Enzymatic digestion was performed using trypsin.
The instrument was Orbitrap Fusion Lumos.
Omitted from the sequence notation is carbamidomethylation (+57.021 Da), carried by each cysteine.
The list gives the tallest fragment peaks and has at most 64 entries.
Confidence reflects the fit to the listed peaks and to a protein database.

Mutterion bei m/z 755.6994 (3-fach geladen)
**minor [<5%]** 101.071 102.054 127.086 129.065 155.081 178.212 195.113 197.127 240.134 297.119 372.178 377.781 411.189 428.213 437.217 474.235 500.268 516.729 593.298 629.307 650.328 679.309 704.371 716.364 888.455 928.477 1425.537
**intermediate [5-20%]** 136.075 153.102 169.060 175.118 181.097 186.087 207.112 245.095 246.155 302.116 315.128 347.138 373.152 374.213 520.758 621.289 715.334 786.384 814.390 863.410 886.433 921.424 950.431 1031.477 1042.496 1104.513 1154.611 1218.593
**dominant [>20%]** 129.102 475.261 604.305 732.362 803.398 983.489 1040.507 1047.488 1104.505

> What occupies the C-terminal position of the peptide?
Arginine [R].

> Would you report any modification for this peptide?
Yes. Mods: oxidation on M13.

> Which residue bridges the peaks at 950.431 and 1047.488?
The spacing comes out at 97.057. That corresponds to proline (P), residue mass 97.053.

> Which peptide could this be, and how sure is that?
AYKEELEGQLGPM(ox)AQETQAR 99%

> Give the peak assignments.
| m/z | ion |
|---|---|
| 101.07 | immonium Q |
| 102.05 | immonium E |
| 127.09 | internal GP-CO |
| 136.08 | immonium Y |
| 155.08 | internal GP |
| 175.12 | y1 |
| 186.09 | internal GQ |
| 207.11 | a2 |
| 245.10 | internal PM(ox) |
| 246.16 | y2 |
| 297.12 | internal EGQ-H2O |
| 302.12 | internal GPM(ox) |
| 315.13 | internal EGQ |
| 347.14 | internal M(ox)AQ |
| 372.18 | internal EEL |
| 373.15 | internal GPM(ox)A |
| 374.21 | y3 |
| 428.21 | internal LEGQ |
| 474.24 | b4-H2O |
| 475.26 | y4 |
| 500.27 | internal KEEL |
| 604.31 | y5 |
| 621.29 | b5 |
| 715.33 | y6-NH3 |
| 716.36 | b6-H2O |
| 732.36 | y6 |
| 803.40 | y7 |
| 814.39 | y15-NH3++ |
| 863.41 | b7 |
| 886.43 | y8-CH4SO |
| 950.43 | y8 |
| 983.49 | y9-CH4SO |
| 1040.51 | y10-CH4SO |
| 1047.49 | y9 |
| 1104.51 | y10 |
| 1218.59 | b11 |

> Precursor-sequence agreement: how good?
Against the calculated m/z of 755.6987, the error is +0.9 ppm.

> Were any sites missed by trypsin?
1 missed, following K3.

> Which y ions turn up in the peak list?
y1, y2, y3, y4, y5, y6, y7, y8, y9 and y10.